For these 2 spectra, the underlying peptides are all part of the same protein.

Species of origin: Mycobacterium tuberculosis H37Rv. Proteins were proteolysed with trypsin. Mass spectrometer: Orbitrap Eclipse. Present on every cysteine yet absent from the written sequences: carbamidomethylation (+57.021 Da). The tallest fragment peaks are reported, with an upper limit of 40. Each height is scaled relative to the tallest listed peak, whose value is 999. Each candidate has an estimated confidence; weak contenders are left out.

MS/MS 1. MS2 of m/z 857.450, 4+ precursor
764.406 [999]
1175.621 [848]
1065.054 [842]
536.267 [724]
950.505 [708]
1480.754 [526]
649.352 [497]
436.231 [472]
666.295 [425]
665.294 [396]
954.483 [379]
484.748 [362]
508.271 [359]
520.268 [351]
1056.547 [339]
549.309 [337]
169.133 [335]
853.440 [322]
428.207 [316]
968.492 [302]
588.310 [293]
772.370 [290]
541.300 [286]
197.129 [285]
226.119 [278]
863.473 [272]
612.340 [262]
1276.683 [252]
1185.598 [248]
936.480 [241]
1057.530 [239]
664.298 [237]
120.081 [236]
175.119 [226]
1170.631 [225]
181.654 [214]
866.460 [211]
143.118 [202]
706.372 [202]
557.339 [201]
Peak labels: y1+ +R at 175.119, y4+ +GGF at 436.231, y5+ +L at 549.309, y7+ +NT at 764.406, y8+ +V at 863.473, y9+ +S at 950.505, y11+ +PQ at 1175.621, y11++ at 588.310, y12+ +T at 1276.683, y14+ +GF at 1480.754, y20++ at 1065.054, b4+ at 428.207, b5+ +I at 541.300, b6+ +A at 612.340, b7+ +C at 772.370, b10+ +LTA at 1057.530, b12+ +AG at 1185.598, y20-NH3++ at 1056.547, b9-H2O+ at 968.492, a2+ at 143.118, PV-CO internal at 169.133, PV internal at 197.129, PQ internal at 226.119, PVMAH internal at 536.267, PVMAHI internal at 649.352, imm F at 120.081
Call: VAEQIACLTAAGIPVMAHIGFTPQSVNTLGGFR (99%)

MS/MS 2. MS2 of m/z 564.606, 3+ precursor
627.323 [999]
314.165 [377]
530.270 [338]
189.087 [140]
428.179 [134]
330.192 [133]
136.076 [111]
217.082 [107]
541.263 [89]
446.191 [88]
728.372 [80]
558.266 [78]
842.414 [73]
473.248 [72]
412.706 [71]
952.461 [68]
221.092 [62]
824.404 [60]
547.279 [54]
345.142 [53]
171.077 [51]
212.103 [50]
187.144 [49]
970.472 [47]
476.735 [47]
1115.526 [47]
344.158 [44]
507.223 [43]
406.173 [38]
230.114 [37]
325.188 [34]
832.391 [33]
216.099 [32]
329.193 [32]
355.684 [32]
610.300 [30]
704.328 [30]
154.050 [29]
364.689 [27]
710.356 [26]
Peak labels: y3+ +GPR at 329.193, y5+ +GS at 473.248, y6+ +G at 530.270, y7+ +P at 627.323, y7++ at 314.165, y8+ +T at 728.372, y8++ at 364.689, y9+ +N at 842.414, y11+ +GA at 970.472, b2+ +SE at 217.082, b3+ +Q at 345.142, b4+ +T at 446.191, y7-NH3+ at 610.300, y8-H2O+ at 710.356, y8-H2O++ at 355.684, y9-H2O+ at 824.404, y9-H2O++ at 412.706, y11-H2O+ at 952.461, y11-H2O++ at 476.735, y12-H2O+ at 1115.526, y12-H2O++ at 558.266, b4-H2O+ at 428.179, b5-H2O+ at 541.263, b6-H2O+ at 704.328, b8-H2O+ at 832.391, a2+ at 189.087, PGG internal at 212.103, NT internal at 216.099, YG internal at 221.092, QT internal at 230.114, GANT internal at 344.158, YGAN internal at 406.173, imm Y at 136.076
Call: SEQTIYGANTPGGSGPR (99%)

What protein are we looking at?
3-methyl-2-oxobutanoate hydroxymethyltransferase (panB, P9WIL7).

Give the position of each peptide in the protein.
SEQTIYGANTPGGSGPR (2-18), VAEQIACLTAAGIPVMAHIGFTPQSVNTLGGFR (138-170).

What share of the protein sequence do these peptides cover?
Together they cover 50 out of 281 residues (18%).